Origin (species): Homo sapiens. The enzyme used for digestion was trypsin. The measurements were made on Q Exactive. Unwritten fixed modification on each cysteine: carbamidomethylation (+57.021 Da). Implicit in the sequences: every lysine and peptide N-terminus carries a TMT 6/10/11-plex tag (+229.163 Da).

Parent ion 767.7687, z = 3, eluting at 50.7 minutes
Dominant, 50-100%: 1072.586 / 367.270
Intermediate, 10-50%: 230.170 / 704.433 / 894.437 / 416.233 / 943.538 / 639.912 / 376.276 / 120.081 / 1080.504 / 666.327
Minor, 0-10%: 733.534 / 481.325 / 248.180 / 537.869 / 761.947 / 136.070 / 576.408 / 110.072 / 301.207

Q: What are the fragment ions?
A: {"376.276": "y1 +K", "733.534": "y2 +K", "367.270": "y2^2", "481.325": "y4^2 +LD", "537.869": "y5^2 +L", "639.912": "y7^2 +GF", "704.433": "y8^2 +E", "761.947": "y9^2 +D", "943.538": "y12^2 +SYL", "301.207": "b1 +A", "416.233": "b2 +D", "666.327": "b4 +SY", "894.437": "b6 +LD", "1080.504": "b8 +EG", "120.081": "immonium F", "230.170": "whole tag"}

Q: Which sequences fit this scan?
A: ADSYLDEGFLLDKK
Estimated probability: 99%

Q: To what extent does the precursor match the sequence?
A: By calculation the m/z is 767.7697, which means an error of -1.3 ppm.